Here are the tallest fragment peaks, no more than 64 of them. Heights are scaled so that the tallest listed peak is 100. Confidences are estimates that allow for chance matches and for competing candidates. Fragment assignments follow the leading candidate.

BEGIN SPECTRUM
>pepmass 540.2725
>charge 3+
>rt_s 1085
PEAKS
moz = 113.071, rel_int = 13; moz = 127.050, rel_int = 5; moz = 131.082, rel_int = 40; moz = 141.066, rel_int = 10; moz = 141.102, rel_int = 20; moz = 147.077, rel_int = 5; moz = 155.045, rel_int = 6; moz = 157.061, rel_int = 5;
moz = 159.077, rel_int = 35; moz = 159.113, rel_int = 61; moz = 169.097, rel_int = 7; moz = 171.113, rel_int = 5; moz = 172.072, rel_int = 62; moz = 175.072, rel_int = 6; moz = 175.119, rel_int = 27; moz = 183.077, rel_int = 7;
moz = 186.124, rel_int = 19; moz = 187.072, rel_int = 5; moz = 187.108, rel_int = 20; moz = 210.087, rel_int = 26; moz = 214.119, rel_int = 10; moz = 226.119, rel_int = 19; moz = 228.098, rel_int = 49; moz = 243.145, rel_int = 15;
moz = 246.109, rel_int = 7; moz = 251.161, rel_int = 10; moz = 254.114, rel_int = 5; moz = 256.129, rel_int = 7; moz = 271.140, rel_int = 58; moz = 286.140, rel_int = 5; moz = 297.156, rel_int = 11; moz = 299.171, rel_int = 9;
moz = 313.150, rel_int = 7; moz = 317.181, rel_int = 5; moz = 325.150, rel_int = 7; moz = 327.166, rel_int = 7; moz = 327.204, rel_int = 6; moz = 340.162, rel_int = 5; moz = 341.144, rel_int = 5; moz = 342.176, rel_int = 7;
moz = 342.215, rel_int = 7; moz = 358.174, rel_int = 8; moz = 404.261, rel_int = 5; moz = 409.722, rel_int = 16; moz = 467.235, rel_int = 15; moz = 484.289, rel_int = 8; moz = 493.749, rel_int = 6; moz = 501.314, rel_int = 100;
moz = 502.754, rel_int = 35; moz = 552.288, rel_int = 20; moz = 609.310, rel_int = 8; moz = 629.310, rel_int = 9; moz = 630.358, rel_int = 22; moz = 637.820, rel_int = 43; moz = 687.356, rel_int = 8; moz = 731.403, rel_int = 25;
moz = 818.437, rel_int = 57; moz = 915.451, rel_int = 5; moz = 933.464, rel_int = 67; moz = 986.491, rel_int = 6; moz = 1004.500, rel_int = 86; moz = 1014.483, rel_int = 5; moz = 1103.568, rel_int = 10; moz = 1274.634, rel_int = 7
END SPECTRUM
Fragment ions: a2+ 131.08, b2-H2O+ 141.07, internal SS-CO 147.08, internal SS-H2O 157.06, b2+ 159.08, internal SV-CO 159.11, internal SV-H2O 169.10, internal VA 171.11, internal GN 172.07, internal SS 175.07, y1+ 175.12, internal NV-CO 186.12, internal AD 187.07, internal SV 187.11, internal NV 214.12, b3-H2O+ 228.10, b3+ 246.11, y4++ 251.16, internal VGN 271.14, internal VAD 286.14, b4-H2O+ 327.17, internal PTK 327.20, internal GNVA 342.18, internal SVGN 358.17, y3+ 404.26, y7++ 409.72, y8++ 467.24, y4-NH3+ 484.29, y9-H2O++ 493.75, y4+ 501.31, y9++ 502.75, y10++ 552.29, y11++ 609.31, y12-NH3++ 629.31, y5+ 630.36, y12++ 637.82, y13++ 687.36, y6+ 731.40, y7+ 818.44, y8-H2O+ 915.45, y8+ 933.46, y9-H2O+ 986.49, y9+ 1004.50, y10+ 1103.57, y12+ 1274.63
Hits:
1) ASSVGNVADSTEPTKR, probability 0.99
Elemental formula: C65H111N21O27
Calculated monoisotopic mass: 1617.7958 Da
Mass error: -0.1 ppm
Explained intensity: 85%
Precursor neutral mass: 1617.796 Da

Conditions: The sample: run type: standard. The technique used to fragment the peptides was HCD. No biological sample was used; the peptides were synthesised.